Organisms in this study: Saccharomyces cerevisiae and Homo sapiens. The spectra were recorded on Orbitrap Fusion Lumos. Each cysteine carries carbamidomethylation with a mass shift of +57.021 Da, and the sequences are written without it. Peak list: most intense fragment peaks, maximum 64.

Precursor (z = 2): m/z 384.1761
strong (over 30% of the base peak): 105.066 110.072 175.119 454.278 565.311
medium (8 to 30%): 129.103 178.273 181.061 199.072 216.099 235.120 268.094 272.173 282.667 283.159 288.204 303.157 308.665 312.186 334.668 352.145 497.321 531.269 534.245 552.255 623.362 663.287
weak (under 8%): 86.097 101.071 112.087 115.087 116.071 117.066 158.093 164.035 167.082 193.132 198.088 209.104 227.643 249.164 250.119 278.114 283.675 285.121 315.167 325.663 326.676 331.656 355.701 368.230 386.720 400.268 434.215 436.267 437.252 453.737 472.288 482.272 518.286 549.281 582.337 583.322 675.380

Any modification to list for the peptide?
Yes. What should be reported: phosphorylation on S4.

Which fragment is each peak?
175.119: y1 | 288.204: y2 | 552.255: y4 | 216.099: b3 | 158.093: y1-NH3 | 368.230: y3-NH3 | 454.278: y4-H3PO4 | 534.245: y4-H2O | 227.643: y4-H3PO4^2 | 198.088: b3-H2O | 285.121: b4-H3PO4 | 101.071: a2 | 86.097: imm. L/I | 112.087: imm. R-NH3

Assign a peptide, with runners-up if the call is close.
AGSS[Phospho]PLR
P(correct): 95%
Not ruled out: none